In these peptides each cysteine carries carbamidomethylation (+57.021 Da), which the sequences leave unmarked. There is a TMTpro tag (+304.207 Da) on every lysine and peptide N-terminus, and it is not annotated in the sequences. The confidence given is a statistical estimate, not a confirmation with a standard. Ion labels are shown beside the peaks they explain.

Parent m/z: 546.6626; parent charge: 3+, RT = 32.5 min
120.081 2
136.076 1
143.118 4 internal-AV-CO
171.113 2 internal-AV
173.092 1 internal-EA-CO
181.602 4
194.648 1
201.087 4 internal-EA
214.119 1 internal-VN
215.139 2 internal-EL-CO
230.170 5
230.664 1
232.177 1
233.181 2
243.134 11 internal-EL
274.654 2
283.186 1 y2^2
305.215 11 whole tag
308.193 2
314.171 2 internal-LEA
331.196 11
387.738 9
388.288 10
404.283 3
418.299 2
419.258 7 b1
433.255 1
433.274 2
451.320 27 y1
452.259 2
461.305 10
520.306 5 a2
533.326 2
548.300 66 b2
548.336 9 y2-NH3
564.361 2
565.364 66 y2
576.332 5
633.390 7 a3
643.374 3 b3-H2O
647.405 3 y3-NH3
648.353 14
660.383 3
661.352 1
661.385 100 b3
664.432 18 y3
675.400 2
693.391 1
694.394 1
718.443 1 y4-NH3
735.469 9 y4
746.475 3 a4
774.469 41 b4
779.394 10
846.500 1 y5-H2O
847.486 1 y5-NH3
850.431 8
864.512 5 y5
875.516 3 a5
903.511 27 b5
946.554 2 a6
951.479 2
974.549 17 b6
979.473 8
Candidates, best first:
1) NELLEAVNK: almost certain, 99%
Mods: only the fixed ones | Precursor error: +0.9 ppm | Matched intensity: 78% | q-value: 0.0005 | From protein: Small kinetochore-associated protein (Knstrn, Q9D9Z1) | Protein positions: 176-184 | Stretches of unproven order: none

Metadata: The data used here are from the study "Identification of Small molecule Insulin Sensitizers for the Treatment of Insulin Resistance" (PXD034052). Organism(s): Mus musculus. Sample conditions: multiplex: pooled TMTpro-16plex channels of mixed experimental conditions. The proteins had been digested by trypsin. Precursors were fragmented using HCD; instrument: Orbitrap Eclipse.